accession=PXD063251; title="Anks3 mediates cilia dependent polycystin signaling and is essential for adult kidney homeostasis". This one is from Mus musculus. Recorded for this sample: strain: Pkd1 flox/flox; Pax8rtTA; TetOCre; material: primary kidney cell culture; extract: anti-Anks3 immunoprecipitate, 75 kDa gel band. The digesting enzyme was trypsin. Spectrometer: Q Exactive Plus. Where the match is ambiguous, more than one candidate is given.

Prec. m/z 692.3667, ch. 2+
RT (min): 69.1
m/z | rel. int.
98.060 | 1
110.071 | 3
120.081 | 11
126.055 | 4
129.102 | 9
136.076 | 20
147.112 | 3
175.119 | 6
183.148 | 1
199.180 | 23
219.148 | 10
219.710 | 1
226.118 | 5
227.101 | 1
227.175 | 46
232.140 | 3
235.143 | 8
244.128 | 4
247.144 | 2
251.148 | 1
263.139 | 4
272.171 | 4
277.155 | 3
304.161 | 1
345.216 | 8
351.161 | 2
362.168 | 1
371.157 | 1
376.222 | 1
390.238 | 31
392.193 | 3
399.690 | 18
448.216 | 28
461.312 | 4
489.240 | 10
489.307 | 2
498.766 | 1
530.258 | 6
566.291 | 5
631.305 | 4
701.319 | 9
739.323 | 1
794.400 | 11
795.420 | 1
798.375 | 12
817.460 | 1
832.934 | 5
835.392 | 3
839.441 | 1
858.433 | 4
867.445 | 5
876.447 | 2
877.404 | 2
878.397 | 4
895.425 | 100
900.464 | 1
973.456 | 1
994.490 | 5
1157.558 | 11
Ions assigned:
* 136.076 = imm Y
* 175.119 = y1
* 199.180 = a2
* 227.175 = b2
* 232.140 = y2
* 235.143 = YV-CO internal
* 263.139 = YV internal
* 277.155 = IY internal
* 351.161 = y6²⁺
* 376.222 = IYV internal
* 390.238 = b3
* 399.690 = y7²⁺
* 448.216 = y8²⁺
* 461.312 = a4
* 489.240 = y4
* 489.307 = b4
* 701.319 = y6
* 798.375 = y7
* 878.397 = y8-NH3
* 895.425 = y8
* 994.490 = y9
* 1157.558 = y10
Top hit: IIYVPPPDQEGR [secure]
Modified residues: none; Explained intensity: 73%; Cleavages seen: 8 of 11; Observed mass: 1382.719 Da; Order not shown by the fragments: P7-D8, Q9-E10